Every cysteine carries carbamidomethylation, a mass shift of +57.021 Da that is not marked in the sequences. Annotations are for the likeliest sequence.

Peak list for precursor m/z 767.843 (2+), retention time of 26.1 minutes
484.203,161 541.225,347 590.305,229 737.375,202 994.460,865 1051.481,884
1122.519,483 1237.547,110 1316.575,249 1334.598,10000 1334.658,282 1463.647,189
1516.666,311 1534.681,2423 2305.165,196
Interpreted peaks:
y5: 590.305
y6 +F: 737.375
y8 +PC: 994.460
y9 +G: 1051.481
y10 +A: 1122.519
y11 +D: 1237.547
y12 +P: 1334.598
y13 +E: 1463.647
b5: 484.203
b6 +G: 541.225
parent: 1534.681
Possible peptides:
  AEPDAGPCFGMVQR (prob. 99%)
Chemical formula: C64H99N19O21S2 | Calculated monoisotopic mass: 1533.6704 Da | Share of listed intensity explained: 94% | Bonds covered: 8 of 13 | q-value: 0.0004 | Precursor neutral mass: 1533.671 Da | Order taken from the database: P7-C8, G10-R14

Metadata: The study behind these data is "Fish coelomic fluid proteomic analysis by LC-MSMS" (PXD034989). Recorded for this sample: organism: Oncorhynchus mykiss. The sample was digested using trypsin. Note that the instrument was timsTOF Pro.